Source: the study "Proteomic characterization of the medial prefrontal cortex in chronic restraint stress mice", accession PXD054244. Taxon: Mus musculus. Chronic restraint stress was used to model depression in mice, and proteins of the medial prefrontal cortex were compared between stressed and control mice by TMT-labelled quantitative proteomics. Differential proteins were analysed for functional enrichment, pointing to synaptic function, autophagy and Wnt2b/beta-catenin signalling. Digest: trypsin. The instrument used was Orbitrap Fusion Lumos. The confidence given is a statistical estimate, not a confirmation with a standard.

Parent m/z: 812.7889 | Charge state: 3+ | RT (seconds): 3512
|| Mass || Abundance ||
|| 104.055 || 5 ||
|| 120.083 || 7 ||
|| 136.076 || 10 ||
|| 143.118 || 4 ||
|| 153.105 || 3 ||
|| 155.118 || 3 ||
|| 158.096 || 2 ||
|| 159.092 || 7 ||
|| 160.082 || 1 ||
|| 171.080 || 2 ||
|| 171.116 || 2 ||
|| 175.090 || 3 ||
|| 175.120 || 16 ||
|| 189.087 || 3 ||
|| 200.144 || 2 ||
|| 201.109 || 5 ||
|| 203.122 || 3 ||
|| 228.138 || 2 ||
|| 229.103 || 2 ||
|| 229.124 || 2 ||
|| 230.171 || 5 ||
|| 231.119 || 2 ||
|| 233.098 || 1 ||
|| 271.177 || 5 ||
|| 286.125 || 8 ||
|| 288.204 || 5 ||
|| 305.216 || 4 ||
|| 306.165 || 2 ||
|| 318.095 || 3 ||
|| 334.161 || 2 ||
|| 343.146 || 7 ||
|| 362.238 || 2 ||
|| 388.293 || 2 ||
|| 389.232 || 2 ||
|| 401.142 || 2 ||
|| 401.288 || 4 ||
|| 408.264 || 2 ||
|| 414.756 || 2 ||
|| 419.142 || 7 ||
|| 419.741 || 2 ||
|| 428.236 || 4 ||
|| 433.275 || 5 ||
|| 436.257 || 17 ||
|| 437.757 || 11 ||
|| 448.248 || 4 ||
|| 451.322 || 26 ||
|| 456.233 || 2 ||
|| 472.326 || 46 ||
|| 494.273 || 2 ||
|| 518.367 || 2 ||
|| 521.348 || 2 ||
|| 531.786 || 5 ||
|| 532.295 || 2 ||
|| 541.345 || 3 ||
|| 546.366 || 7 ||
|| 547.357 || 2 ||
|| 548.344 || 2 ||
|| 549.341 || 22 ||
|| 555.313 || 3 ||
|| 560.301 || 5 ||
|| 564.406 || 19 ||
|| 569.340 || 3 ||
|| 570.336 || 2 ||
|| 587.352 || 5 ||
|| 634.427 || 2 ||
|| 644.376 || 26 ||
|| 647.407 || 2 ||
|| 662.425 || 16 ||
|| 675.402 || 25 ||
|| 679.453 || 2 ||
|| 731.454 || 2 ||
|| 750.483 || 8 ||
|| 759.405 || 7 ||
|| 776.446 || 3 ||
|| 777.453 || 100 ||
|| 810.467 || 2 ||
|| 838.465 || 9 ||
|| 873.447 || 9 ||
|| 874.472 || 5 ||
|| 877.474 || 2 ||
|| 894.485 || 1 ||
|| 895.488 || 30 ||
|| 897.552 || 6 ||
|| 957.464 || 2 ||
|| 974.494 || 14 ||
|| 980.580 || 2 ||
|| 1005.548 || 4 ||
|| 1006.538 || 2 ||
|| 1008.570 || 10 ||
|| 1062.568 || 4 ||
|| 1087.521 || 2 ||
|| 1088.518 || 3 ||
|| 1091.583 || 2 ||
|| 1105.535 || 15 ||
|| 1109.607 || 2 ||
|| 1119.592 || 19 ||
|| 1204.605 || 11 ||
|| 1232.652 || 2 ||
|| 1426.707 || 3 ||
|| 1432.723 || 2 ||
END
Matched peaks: 451.322 [y1 +K[TMTpro]], 564.406 [y2 +L], 750.483 [y3 +W], 897.552 [y4 +F], 362.238 [b1 +[TMTpro]-G], 433.275 [b2 +A], 675.402 [b4 +LE], 838.465 [b5 +Y], 895.488 [b6 +G], 1008.570 [b7 +I], 1426.707 [b11], 877.474 [b6-H2O], 518.367 [a3], 647.407 [a4], 810.467 [a5], 980.580 [a7], 318.095 [int. SDD], 419.142 [int. TSDD], 120.083 [F immonium], 136.076 [Y immonium], 159.092 [W immonium], 305.216 [intact tag]
Match: [TMTpro]-GALEYGITSDDIFWLK[TMTpro] - firm
Molecular formula: C102[13C]14H176N20[15N]4O32
Mass error: +8.8 ppm
Matched intensity: 27%
Bond coverage: 11 of 15
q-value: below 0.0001
Protein's organism: Mus musculus
Measured neutral mass: 2435.345 Da
Another precursor seems to contribute: [TMTpro]-MLLDPMGGIVMTNDGNAILR/3 at m/z 812.43, with 175.120 [y1], 288.204 [y2], 401.288 [y3], 472.326 [y4], 549.341 [b2], 662.425 [b3], 777.453 [b4], 1005.548 [b6], 1062.568 [b7], 1119.592 [b8]